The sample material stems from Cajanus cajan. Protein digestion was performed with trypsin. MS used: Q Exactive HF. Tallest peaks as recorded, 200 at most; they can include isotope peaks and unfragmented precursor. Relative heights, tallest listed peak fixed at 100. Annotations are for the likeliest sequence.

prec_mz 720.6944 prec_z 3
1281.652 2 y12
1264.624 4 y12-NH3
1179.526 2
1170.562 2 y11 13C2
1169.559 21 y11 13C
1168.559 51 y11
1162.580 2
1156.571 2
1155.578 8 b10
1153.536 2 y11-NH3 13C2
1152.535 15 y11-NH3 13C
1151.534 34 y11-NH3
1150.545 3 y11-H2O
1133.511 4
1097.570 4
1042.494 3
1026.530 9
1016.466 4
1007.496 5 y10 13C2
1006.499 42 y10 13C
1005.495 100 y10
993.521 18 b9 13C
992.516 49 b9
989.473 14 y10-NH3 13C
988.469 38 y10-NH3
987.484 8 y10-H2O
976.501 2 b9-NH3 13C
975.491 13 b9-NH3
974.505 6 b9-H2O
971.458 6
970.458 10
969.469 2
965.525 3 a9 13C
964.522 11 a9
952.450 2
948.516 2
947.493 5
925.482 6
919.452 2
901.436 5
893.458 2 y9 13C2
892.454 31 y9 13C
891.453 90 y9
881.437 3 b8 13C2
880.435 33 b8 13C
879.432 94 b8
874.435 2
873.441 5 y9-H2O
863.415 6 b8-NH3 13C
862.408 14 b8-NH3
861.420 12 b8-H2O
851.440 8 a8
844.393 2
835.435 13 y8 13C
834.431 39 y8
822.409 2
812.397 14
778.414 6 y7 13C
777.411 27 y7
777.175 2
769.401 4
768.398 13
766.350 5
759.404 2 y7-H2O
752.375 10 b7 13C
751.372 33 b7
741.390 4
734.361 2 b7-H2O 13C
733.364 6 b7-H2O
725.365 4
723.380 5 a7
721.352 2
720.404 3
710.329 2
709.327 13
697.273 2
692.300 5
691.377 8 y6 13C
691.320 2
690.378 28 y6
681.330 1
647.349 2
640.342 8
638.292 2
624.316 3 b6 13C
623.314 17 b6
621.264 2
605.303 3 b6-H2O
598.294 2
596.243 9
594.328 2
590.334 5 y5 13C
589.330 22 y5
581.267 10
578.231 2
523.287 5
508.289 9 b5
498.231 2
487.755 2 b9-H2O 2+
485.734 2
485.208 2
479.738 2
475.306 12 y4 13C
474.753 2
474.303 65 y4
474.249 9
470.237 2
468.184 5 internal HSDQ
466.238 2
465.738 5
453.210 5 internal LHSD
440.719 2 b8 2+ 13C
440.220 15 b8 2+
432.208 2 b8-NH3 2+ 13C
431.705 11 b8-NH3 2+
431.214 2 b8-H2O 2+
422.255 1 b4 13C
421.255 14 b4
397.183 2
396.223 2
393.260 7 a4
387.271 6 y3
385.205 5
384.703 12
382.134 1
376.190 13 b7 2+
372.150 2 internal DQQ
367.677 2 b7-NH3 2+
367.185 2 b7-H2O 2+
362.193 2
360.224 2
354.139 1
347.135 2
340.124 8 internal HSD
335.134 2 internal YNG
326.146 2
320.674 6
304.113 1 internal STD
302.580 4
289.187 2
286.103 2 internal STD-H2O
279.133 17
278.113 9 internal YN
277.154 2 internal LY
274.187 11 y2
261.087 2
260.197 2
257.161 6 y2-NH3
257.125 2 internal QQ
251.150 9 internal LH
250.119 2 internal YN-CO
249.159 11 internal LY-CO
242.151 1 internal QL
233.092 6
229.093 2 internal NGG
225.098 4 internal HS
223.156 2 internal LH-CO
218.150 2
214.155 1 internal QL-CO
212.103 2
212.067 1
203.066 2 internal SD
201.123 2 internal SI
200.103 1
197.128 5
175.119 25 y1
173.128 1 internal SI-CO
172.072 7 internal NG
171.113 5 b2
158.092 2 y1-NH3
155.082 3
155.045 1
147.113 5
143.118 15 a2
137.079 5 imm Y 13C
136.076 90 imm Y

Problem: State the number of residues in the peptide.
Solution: Its length is 20 residues.

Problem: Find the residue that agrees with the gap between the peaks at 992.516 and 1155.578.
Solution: Gap: 163.062 | Match: tyrosine (Y) | Residue mass: 163.063

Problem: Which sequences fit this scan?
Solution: GLLHSDQQLYNGGSTDSIVR
Confidence: confident, 99%

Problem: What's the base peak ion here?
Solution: m/z 1005.495 is labelled y10, which refers to the last 10 residues (NGGSTDSIVR), charge 1+.

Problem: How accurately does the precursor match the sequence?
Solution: Calc. m/z 720.6942, error +0.3 ppm.

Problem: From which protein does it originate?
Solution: peroxidase (KK1_008660, A0A151TR07), residues 205 to 224.

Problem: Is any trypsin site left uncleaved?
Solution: None were missed.